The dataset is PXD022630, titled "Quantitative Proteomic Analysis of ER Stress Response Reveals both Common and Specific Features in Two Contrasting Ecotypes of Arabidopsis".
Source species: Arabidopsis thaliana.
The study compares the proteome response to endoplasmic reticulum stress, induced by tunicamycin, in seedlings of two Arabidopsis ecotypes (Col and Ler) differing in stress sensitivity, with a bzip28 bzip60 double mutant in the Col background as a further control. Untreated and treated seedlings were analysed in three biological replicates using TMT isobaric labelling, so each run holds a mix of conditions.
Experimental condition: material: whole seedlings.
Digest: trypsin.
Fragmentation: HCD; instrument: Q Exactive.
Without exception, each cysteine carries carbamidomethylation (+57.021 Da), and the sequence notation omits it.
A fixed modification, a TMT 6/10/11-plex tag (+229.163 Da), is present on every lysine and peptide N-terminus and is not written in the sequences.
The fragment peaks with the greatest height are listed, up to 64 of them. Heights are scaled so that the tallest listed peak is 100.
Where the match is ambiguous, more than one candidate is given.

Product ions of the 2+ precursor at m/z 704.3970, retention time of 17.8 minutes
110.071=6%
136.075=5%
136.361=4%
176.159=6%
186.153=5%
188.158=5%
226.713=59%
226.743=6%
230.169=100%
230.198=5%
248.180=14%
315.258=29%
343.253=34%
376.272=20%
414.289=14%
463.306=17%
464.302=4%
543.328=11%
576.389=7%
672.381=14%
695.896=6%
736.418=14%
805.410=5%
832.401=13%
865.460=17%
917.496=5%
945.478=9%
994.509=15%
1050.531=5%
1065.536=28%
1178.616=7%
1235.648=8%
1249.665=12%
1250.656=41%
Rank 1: IAEECLSK, 99%
Modified residues: only the fixed ones
Molecular formula: C55[13C]8H108N12[15N]2O19S
Precursor error: -3.6 ppm
Observed mass: 1406.779 Da
Order not fixed by the main ion series: none
Labelled peaks: 230.169 [cleaved tag]; 343.253 [b1]; 315.258 [a1]; 1065.536 [y7]; 376.272 [y1]; 865.460 [y5]; 463.306 [y2]; 994.509 [y6]; 672.381 [b4]; 736.418 [y4]; 414.289 [b2]; 832.401 [b5]; 543.328 [b3]; 945.478 [b6]; 576.389 [y3]; 917.496 [a6]; 464.302 [y2 13C]